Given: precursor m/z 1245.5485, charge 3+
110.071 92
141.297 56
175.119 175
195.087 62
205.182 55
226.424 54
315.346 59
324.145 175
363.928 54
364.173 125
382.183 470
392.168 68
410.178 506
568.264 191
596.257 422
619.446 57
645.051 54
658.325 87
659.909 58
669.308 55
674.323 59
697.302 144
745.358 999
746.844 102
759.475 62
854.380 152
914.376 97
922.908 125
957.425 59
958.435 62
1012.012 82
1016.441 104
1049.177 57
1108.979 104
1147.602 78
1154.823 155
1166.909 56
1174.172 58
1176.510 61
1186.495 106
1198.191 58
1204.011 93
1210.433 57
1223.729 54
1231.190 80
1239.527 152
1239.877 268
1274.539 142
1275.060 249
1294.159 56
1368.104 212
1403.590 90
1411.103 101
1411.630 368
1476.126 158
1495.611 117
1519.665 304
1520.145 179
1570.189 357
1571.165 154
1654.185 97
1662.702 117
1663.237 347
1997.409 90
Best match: GSAGHWTSESSVSGSTGQ[+0.9840]WHSESGSFRPDSPGSGNAR 90%
Mods: deamidation on Q18 | Formula: C154H224N50O60 | Calculated mass: 3733.6014 Da | Backbone bonds with an ion: 15 of 36
Fragment ions:
110.071 92 H immonium
141.297 56 unknown
175.119 175 y1
195.087 62 internal GH
205.182 55 unknown
226.424 54 unknown
315.346 59 unknown
324.145 175 internal HW
363.928 54 unknown
364.173 125 y8-H2O^2
382.183 470 a5
392.168 68 b5-H2O
410.178 506 b5
568.264 191 a6
596.257 422 b6
619.446 57 unknown
645.051 54 unknown
658.325 87 y7
659.909 58 unknown
669.308 55 a7
674.323 59 y13^2
697.302 144 b7
745.358 999 y8
746.844 102 unknown
759.475 62 unknown
854.380 152 y17^2
914.376 97 unknown
922.908 125 y18^2
957.425 59 y10
958.435 62 y10 13C
1012.012 82 unknown
1016.441 104 unknown
1049.177 57 unknown
1108.979 104 y21^2
1147.602 78 unknown
1154.823 155 unknown
1166.909 56 unknown
1174.172 58 unknown
1176.510 61 unknown
1186.495 106 b12
1198.191 58 unknown
1204.011 93 unknown
1210.433 57 unknown
1223.729 54 unknown
1231.190 80 unknown
1239.527 152 prec-H2O^3
1239.877 268 prec-NH3^3
1274.539 142 unknown
1275.060 249 y25^2
1294.159 56 unknown
1368.104 212 y27^2
1403.590 90 unknown
1411.103 101 unknown
1411.630 368 y28^2
1476.126 158 y29^2
1495.611 117 b29^2
1519.665 304 y30^2
1520.145 179 unknown
1570.189 357 y31^2
1571.165 154 unknown
1654.185 97 y32-H2O^2
1662.702 117 unknown
1663.237 347 y32^2
1997.409 90 unknown

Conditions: The sample originates from Homo sapiens. Sample conditions: clinical group: histologically normal; time: adult; material: urinary bladder; extract: basic reversed-phase peptide fractionation; method: basic reversed-phase fractionation, LTQ Orbitrap Elite; fraction: 07. The proteins had been digested by trypsin. Fragmentation by HCD.